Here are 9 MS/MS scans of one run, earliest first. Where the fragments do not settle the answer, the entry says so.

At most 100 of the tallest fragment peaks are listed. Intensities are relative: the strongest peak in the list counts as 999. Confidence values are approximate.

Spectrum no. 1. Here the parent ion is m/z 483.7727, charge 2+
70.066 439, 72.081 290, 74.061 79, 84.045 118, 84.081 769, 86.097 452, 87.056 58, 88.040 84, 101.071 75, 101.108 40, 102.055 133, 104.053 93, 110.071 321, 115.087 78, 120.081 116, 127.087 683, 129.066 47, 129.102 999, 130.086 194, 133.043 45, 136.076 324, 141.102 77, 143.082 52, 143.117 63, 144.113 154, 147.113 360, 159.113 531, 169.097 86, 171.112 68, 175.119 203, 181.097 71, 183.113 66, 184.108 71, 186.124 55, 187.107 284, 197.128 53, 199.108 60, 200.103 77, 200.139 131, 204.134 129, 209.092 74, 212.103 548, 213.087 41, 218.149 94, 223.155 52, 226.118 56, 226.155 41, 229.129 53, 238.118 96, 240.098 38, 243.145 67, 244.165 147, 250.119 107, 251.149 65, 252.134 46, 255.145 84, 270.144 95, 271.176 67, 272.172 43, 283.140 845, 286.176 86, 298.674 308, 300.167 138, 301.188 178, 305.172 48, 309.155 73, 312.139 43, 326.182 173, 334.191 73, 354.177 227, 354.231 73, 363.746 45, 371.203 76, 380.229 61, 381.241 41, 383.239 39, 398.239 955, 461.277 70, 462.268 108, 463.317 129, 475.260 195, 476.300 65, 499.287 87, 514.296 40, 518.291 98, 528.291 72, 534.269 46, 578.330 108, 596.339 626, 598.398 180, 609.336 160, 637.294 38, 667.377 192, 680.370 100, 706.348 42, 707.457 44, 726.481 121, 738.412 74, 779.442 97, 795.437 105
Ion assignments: 70.066 P immonium, 74.061 T immonium, 84.081 K-NH3 immonium, 101.108 K immonium, 129.102 y1-H2O, 130.086 y1-NH3, 144.113 a1, 147.113 y1, 186.124 y2-H2O, 187.107 y2-NH3, 200.103 int(GAA), 204.134 y2, 212.103 b2-NH3, 226.118 b5-NH3^2, 229.129 b2, 252.134 int(PPG), 270.144 int(APT), 272.172 a3, 283.140 b3-NH3, 298.674 y6^2, 300.167 b3, 301.188 y3, 334.191 y7^2, 354.177 b4-NH3, 371.203 b4, 380.229 y4-H2O, 398.239 y4, 475.260 parent-NH3^2, 499.287 y5, 578.330 y6-H2O, 596.339 y6, 667.377 y7, 738.412 y8, 795.437 y9
Plausible peptides:
- (carb)-KGAAPTPPGK - firm, 99%
Precursor mass error: +1.5 ppm
Backbone bonds with an ion: 9 of 9

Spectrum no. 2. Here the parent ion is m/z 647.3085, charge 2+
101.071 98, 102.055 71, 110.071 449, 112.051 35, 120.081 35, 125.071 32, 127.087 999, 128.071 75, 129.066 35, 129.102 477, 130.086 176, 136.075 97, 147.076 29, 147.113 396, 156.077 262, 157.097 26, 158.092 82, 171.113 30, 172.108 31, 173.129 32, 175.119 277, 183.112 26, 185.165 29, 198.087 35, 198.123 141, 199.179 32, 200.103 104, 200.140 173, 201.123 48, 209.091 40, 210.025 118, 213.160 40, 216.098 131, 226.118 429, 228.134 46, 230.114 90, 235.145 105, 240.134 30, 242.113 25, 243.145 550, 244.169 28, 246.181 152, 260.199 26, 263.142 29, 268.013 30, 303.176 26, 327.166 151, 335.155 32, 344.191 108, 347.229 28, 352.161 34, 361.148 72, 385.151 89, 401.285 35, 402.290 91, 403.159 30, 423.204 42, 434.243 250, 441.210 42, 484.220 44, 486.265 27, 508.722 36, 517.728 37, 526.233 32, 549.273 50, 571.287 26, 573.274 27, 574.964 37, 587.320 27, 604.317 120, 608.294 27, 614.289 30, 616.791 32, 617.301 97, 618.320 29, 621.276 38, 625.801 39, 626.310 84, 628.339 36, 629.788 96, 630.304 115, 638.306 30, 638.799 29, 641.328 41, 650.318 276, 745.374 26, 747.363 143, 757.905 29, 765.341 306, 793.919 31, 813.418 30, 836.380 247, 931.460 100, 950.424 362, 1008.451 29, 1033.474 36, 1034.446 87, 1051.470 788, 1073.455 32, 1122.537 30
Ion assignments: 129.102 y1-H2O, 130.086 y1-NH3, 147.113 y1, 198.087 int(TN-H2O), 216.098 int(TN), 226.118 b2-NH3, 243.145 b2, 246.181 y2, 327.166 b3-NH3, 344.191 b3, 434.243 y4, 441.210 b4-NH3, 517.728 y10-NH3^2, 549.273 y5, 638.306 parent-H2O^2, 638.799 parent-NH3^2, 650.318 y6, 765.341 y7, 836.380 y8, 950.424 y9, 1034.446 y10-NH3, 1051.470 y10
Plausible peptides:
- (carb)-AKTNADTDGMVK - firm, 98%
Precursor mass error: -0.5 ppm
Backbone bonds with an ion: 9 of 11

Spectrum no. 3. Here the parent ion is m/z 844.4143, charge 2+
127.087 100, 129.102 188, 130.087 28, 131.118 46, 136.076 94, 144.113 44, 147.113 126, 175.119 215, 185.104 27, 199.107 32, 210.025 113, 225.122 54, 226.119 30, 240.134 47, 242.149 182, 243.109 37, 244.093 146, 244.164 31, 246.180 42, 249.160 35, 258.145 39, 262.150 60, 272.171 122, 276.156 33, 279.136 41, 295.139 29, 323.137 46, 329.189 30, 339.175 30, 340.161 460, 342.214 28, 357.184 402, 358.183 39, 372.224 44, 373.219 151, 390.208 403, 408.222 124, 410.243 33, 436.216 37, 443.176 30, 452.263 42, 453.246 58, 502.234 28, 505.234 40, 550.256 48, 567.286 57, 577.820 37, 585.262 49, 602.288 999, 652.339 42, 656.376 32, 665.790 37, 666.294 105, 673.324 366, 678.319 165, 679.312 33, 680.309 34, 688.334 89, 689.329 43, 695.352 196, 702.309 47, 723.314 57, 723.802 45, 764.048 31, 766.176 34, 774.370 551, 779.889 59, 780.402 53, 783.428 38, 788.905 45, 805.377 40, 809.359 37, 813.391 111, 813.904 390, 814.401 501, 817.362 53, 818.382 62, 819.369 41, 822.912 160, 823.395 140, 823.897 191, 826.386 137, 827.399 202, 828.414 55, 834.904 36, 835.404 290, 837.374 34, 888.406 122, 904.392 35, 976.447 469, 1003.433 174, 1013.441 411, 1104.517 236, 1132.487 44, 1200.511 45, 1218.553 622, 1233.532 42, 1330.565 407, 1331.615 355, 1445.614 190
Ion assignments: 175.119 y1, 243.109 int(NQ), 329.189 a3, 339.175 b3-H2O, 340.161 b3-NH3, 357.184 b3, 390.208 y3, 452.263 b4-H2O, 453.246 b4-NH3, 505.234 y4, 567.286 b5-NH3, 585.262 y5-NH3, 602.288 y5, 673.324 y6, 695.352 b6-NH3, 774.370 y7, 826.386 b7-NH3, 827.399 y8-H2O, 835.404 parent-H2O^2, 976.447 y9, 1104.517 y10, 1218.553 y11, 1331.615 y12
Plausible peptides:
- (carb)-QGKINQMATAPDSQR - good, 95%
Precursor mass error: +1.9 ppm
Backbone bonds with an ion: 10 of 14

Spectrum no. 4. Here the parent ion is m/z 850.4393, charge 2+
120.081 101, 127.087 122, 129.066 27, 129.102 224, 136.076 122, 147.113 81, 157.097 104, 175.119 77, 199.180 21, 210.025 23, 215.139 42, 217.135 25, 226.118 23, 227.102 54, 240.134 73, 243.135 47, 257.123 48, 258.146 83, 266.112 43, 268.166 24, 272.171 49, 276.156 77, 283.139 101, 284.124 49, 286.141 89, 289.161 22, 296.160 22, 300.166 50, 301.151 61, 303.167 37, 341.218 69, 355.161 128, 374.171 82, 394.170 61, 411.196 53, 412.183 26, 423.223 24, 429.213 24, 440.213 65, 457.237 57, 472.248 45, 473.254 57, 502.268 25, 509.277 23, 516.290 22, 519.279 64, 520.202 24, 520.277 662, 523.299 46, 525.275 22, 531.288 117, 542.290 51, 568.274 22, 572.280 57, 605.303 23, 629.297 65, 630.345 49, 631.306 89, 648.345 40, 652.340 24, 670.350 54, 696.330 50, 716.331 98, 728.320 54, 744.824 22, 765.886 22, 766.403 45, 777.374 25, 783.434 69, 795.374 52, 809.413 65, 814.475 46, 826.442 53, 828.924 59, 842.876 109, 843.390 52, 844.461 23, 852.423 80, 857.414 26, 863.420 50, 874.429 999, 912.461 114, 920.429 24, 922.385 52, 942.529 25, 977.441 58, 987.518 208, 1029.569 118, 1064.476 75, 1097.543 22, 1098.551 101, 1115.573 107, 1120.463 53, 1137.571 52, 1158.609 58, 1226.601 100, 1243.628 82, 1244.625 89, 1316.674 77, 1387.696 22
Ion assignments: 120.081 F immonium, 129.102 a2, 147.113 y1, 157.097 b2, 226.118 int(QP), 227.102 int(PE), 257.123 int(QQ), 258.146 a3, 272.171 int(K(carb)Q-CO), 276.156 y2, 283.139 int(EK(carb)-H2O), 286.141 b3, 300.166 int(K(carb)Q), 301.151 int(EK(carb)), 355.161 int(PEQ), 374.171 int(PFE), 423.223 y3, 440.213 b4-NH3, 457.237 b4, 502.268 y4-H2O, 520.277 y4, 568.274 b5-NH3, 631.306 y5-NH3, 696.330 b6-NH3, 777.374 y6, 809.413 b7-NH3, 826.442 b7, 857.414 y7-NH3, 874.429 y7, 987.518 y8, 1098.551 y9-NH3, 1115.573 y9, 1226.601 y10-NH3, 1243.628 y10, 1244.625 y10 iso1
Plausible peptides:
- GVEK(carb)QQLPEQPFEK - fair, 75%
- (carb)-GVEKQQLPEQPFEK - speculative, 25%
The site of the modification is ambiguous.

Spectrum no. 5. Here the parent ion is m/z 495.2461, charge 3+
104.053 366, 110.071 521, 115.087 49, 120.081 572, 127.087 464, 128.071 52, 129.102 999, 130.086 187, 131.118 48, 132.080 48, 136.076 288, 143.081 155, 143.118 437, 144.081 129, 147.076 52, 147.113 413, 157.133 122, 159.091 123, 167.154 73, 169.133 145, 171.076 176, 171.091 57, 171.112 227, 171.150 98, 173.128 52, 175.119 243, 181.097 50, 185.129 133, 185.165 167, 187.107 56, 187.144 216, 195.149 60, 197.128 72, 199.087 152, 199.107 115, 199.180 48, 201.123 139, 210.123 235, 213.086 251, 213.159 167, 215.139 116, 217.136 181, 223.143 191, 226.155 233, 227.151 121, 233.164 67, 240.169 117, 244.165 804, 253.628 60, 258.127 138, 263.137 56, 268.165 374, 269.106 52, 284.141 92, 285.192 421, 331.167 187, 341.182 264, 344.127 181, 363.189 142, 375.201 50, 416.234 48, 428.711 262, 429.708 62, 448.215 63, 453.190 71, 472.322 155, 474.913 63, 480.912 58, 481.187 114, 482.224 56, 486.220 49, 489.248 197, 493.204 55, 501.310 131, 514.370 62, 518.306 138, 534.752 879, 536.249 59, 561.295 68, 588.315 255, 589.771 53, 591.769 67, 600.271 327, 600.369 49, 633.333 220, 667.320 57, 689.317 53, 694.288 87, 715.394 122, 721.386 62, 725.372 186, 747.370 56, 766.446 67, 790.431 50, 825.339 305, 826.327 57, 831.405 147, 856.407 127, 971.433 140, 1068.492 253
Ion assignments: 104.053 M immonium, 110.071 H immonium, 129.102 a1, 130.086 y1-NH3, 147.113 y1, 213.086 int(PD), 226.155 y2-H2O, 244.165 y2, 268.165 b2-NH3, 269.106 int(MH), 285.192 b2, 344.127 int(MPD), 363.189 y6^2, 375.201 y3, 416.234 b3, 428.711 y7^2, 481.187 int(PDMH), 486.220 y8^2, 489.248 y4, 534.752 y9^2, 588.315 y5, 600.271 y10^2, 725.372 y6, 856.407 y7, 971.433 y8, 1068.492 y9
Plausible peptides:
- (carb)-LKMPDMHVNMPK - firm, 98%
Precursor mass error: +1.3 ppm
Backbone bonds with an ion: 10 of 11

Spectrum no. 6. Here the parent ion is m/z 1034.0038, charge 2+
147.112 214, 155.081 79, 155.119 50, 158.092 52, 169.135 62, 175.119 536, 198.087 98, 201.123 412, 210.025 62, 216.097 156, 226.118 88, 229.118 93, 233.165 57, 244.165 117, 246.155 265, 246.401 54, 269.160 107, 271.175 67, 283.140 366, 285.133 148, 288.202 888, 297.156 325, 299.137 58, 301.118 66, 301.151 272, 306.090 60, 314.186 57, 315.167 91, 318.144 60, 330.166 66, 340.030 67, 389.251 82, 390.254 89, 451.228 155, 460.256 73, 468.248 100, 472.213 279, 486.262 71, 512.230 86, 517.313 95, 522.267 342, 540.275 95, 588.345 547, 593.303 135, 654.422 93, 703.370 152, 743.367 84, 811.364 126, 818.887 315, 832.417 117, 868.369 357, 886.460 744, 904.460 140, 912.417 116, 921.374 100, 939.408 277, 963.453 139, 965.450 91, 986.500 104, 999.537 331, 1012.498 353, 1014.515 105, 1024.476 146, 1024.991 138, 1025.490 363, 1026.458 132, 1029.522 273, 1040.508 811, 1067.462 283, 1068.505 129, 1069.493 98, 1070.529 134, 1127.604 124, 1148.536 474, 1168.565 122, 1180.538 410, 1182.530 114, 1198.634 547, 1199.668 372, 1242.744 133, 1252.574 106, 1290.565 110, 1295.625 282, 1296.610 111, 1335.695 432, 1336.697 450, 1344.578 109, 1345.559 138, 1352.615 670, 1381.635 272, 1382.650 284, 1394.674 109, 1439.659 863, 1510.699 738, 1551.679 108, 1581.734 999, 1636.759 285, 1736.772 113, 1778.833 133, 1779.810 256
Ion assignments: 158.092 y1-NH3, 175.119 y1, 198.087 b3-H2O, 216.097 b3, 271.175 y2-NH3, 283.140 int(AQT-H2O), 288.202 y2, 297.156 b4-H2O, 301.151 int(AQT), 315.167 b4, 389.251 y3, 451.228 b10-H2O^2, 468.248 b5-H2O, 486.262 b5, 517.313 y4, 540.275 b6-NH3, 588.345 y5, 703.370 y6, 832.417 y7, 963.453 y8, 1024.991 parent-H2O^2, 1025.490 parent-NH3^2, 1148.536 y10, 1295.625 y11, 1352.615 y12, 1439.659 y13, 1510.699 y14, 1581.734 y15, 1779.810 b18
Plausible peptides:
- GGTVK(carb)AASGFNAMEDAQTLR - firm, 98%
Precursor mass error: +3.8 ppm
Backbone bonds with an ion: 16 of 19

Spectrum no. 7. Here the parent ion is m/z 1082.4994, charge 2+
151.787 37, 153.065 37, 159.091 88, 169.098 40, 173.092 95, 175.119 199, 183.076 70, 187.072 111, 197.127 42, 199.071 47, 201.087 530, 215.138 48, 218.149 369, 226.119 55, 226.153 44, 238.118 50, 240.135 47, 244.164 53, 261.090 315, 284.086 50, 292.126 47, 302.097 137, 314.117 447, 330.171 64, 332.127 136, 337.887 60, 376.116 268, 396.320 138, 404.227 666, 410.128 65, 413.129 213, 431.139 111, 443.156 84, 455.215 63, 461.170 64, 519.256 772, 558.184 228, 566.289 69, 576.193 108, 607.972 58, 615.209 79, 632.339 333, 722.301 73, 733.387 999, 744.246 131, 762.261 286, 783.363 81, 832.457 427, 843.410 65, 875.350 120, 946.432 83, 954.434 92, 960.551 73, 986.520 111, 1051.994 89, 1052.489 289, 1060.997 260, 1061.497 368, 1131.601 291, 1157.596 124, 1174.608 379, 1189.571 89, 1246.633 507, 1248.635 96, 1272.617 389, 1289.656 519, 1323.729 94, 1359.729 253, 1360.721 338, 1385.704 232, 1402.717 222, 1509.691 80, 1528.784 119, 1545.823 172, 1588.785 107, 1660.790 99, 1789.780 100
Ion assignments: 159.091 W immonium, 173.092 a2, 183.076 b2-H2O, 187.072 int(GE), 197.127 int(TL-H2O), 201.087 b2, 215.138 int(TL), 218.149 y2, 261.090 int(ME), 284.086 int(EDG-H2O), 302.097 int(EDG), 314.117 b3-H2O, 332.127 b3, 376.116 int(MED), 404.227 y3, 431.139 int(EDGE), 443.156 b4-H2O, 461.170 b4, 519.256 y4, 558.184 b5-H2O, 576.193 b5, 615.209 b6-H2O, 632.339 y5, 733.387 y6, 744.246 b7-H2O, 762.261 b7, 832.457 y7, 843.410 y15-H2O^2, 875.350 b8, 986.520 y8-NH3, 1157.596 y10-NH3, 1174.608 y10, 1272.617 y11-NH3, 1289.656 y11, 1385.704 y12-NH3, 1402.717 y12, 1588.785 y14
Plausible peptides:
- EAMEDGEIDGNK(carb)VTLDWAK - firm, 99%
Precursor mass error: +2.4 ppm
Backbone bonds with an ion: 13 of 18

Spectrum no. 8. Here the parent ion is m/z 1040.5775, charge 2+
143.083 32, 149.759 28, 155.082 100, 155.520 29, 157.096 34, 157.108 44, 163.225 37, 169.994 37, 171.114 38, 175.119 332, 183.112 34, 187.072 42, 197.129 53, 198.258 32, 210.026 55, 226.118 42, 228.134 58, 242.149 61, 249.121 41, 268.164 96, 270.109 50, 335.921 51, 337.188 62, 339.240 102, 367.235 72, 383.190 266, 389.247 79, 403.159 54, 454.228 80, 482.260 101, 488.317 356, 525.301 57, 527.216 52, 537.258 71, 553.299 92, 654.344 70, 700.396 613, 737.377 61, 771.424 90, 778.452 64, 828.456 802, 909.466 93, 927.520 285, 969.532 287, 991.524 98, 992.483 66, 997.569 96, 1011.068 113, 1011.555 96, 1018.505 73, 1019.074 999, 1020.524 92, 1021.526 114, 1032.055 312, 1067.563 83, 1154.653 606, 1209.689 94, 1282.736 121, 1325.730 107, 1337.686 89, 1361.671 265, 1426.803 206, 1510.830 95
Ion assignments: 155.082 int(PG), 157.096 int(VG), 157.108 y1-H2O, 171.114 int(GI), 175.119 y1, 187.072 int(DA), 197.129 b2, 226.118 int(GAP), 228.134 int(LN), 268.164 int(PGI), 339.240 a4, 367.235 b4, 383.190 int(PGID), 389.247 y3, 454.228 int(PGIDA), 482.260 b5, 488.317 y4, 525.301 a6, 553.299 b6, 654.344 b7, 700.396 y6, 737.377 b8-H2O, 771.424 y7, 828.456 y8, 909.466 b9-NH3, 927.520 y9, 1032.055 parent-NH3^2, 1154.653 y11, 1325.730 y12, 1426.803 y13, 1510.830 y14-NH3
Plausible peptides:
- VPGIDATTK(carb)LNVGAPDVTLR - firm, 98%
Precursor mass error: +3.9 ppm
Backbone bonds with an ion: 14 of 19

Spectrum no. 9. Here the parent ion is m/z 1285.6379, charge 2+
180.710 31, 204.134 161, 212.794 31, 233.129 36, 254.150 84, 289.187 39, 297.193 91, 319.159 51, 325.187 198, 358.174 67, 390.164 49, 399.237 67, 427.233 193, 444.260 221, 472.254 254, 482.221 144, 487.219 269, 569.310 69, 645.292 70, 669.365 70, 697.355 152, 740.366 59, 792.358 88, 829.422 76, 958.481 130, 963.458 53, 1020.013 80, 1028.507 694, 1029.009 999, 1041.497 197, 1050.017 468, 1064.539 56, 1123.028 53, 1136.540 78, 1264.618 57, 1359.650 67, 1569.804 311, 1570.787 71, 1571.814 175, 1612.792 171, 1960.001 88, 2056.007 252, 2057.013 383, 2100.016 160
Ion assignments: 204.134 y2, 254.150 b3, 319.159 y3, 358.174 int(PPY), 390.164 int(PYE), 444.260 a5, 472.254 b5, 482.221 y4, 487.219 int(PPYE), 569.310 b6, 645.292 y5, 697.355 int(PPYEPL), 792.358 y6, 829.422 b8, 958.481 b9, 963.458 y7, 1041.497 y17-NH3^2, 1050.017 y17^2, 1612.792 y13
Plausible peptides:
- GPVFAPPYEPLPENVK(carb)FYYDGK - good, 90%
- (carb)-GPVFAPPYEPLPENVKFYYDGK - speculative, 5%
The site of the modification is ambiguous.
Precursor mass error: +3.2 ppm
Backbone bonds with an ion: 11 of 21

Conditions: The origin of the sample is Homo sapiens. The sample: strain: LoVo. The protease used was trypsin. Dissociation method: HCD.